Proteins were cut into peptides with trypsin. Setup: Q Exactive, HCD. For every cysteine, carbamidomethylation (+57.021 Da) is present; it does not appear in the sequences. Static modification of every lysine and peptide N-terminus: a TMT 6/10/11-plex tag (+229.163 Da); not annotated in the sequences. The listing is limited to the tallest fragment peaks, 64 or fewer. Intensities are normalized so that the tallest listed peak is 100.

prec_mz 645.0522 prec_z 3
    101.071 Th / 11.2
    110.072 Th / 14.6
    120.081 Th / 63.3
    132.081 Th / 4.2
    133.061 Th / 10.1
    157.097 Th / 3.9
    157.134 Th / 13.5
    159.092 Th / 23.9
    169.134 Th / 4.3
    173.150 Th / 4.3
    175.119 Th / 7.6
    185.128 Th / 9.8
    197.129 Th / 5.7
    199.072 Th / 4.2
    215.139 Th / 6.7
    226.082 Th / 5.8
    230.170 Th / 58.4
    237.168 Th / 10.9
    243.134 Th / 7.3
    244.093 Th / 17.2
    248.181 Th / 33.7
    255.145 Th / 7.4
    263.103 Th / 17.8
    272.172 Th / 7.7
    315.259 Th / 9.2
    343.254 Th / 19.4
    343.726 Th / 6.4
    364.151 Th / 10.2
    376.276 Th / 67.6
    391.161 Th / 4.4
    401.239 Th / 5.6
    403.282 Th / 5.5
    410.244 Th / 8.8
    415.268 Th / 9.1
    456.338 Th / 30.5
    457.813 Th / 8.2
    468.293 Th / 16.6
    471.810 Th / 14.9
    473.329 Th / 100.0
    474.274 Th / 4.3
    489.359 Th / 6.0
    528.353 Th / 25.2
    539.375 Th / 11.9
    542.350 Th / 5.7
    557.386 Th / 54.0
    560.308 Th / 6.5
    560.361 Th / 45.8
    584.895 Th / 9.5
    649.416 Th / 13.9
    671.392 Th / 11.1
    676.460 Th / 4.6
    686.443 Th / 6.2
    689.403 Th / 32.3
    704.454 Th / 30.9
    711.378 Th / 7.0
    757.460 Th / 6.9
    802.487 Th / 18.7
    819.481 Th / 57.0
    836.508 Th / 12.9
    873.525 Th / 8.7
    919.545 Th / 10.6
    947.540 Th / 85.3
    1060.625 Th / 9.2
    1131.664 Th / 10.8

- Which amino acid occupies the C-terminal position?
  K (lysine).

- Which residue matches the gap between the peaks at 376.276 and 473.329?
  The gap amounts to 97.053; the matching residue is proline (P) at residue mass 97.053.

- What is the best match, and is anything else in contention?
  ILTFDQLALESPK
Estimated probability: 0.99

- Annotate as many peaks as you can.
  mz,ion
101.071,Imm-Q
120.081,Imm-F
157.134,int. LA-CO
185.128,int. LA
197.129,int. LT-H2O
215.139,int. LT
230.170,tag ion
237.168,y2^2
243.134,int. LE
244.093,int. DQ
263.103,int. FD
272.172,y3-NH3^2
315.259,a1
343.254,b1
364.151,int. TFD
376.276,y1
391.161,int. FDQ
456.338,b2
473.329,y2
539.375,b3-H2O
542.350,y3-H2O
557.386,b3
560.361,y3
671.392,y4-H2O
676.460,a4
686.443,b4-H2O
689.403,y4
704.454,b4
802.487,y5
819.481,b5
873.525,y6
919.545,a6
947.540,b6
1060.625,b7
1131.664,b8

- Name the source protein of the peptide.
  Large ribosomal subunit protein eL18 (Rpl18, P35980), residues 120 to 132.

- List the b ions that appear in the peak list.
  b1, b2, b3, b4, b5, b6, b7 and b8.

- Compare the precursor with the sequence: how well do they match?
  Error in ppm: +0.5 (calculated m/z 645.0519).

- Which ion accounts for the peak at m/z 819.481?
  It is b5 at m/z 819.481: the first 5 residues (ILTFD), charge 1+.